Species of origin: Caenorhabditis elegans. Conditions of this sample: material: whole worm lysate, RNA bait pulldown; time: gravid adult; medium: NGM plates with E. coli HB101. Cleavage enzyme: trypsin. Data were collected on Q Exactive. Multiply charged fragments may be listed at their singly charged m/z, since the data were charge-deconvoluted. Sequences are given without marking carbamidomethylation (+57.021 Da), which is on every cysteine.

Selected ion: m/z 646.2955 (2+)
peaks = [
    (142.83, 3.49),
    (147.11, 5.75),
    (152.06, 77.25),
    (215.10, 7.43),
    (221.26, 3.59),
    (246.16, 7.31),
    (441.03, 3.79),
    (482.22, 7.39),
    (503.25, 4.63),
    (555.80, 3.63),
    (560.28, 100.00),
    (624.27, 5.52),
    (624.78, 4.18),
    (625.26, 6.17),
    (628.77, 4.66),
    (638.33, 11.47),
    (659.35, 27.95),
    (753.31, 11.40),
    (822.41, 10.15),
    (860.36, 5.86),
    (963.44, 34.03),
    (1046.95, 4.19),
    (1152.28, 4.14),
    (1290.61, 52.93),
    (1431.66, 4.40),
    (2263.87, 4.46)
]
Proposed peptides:
1. VDNPIESCTQ(deam)K 95%
Formula: C52H86N14O22S | Error: +0.2 ppm | Bonds covered: 5 of 10 | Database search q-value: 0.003 | From protein: Aspartate--tRNA ligase, cytoplasmic (dars-1, Q03577) | Residues: 147-157 | Species: Caenorhabditis elegans | Measured neutral mass: 1290.576 Da
Peak annotations:
* 147.11 = y1
* 215.10 = b2
* 482.22 = y8(2+)
* 624.27 = y5
* 753.31 = y6
* 963.44 = y8